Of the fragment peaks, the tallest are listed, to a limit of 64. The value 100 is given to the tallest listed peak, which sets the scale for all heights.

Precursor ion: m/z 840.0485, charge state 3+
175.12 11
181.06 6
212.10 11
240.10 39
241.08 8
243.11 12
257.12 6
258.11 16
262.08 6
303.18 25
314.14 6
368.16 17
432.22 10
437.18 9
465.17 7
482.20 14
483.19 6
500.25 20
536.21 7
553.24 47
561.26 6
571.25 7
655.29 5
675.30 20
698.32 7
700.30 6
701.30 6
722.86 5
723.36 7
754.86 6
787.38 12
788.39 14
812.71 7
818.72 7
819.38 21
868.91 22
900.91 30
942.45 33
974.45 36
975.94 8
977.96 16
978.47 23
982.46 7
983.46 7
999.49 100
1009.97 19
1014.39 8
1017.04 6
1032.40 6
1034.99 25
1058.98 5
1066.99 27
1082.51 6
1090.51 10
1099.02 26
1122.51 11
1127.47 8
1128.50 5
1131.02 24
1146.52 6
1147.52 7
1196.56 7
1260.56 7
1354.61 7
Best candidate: EQQNAFYEILNM[+15.9949]PNLNEEQR, carrying a sodium ion in place of a proton (+21.982 Da) at an undetermined site (90%)
Protein match: Immunoglobulin G-binding protein A (spa, P38507) | Protein positions: 161-180
Peak annotations: y1 at 175.12 | y2 at 303.18 | y3 at 432.22 | y4 at 561.26 | y5 at 675.30 | y6 at 788.39 | y8 at 999.49 | y8^2 at 500.25 | y9 at 1146.52 | y10 at 1260.56 | y13^2 at 819.38 | y14^2 at 900.91 | y15^2 at 974.45 | y16^2 at 1009.97 | y17^2 at 1066.99 | y18^2 at 1131.02 | b2 at 258.11 | b5 at 571.25 | b8 at 1032.40 | y8-17 at 982.46 | y10-64 at 1196.56 | y13-64^2 at 787.38 | y14-64^2 at 868.91 | y15-64^2 at 942.45 | y16-64^2 at 977.96 | y17-64^2 at 1034.99 | y18-64^2 at 1099.02 | y18-17^2 at 1122.51 | b2-18 at 240.10 | b2-17 at 241.08 | b3-18 at 368.16 | b4-18 at 482.20 | b5-18 at 553.24 | b6-18 at 700.30 | b8-18 at 1014.39 | b9-18 at 1127.47 | b11-18 at 1354.61 | p-64^3 at 818.72 | int(PN) at 212.10 | int(QN) at 243.11 | int(QQ) at 257.12 | int(NM[+15.9949]) at 262.08 | int(QNA) at 314.14 | y16-64^2+i at 978.47 | y8-17+i at 983.46 | y9+i at 1147.52

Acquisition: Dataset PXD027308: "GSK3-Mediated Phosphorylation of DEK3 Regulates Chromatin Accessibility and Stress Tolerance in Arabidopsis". The sample was sourced from Arabidopsis thaliana. Proteins were subjected to digestion with trypsin. Acquisition details: instrument Q Exactive, fragmentation HCD.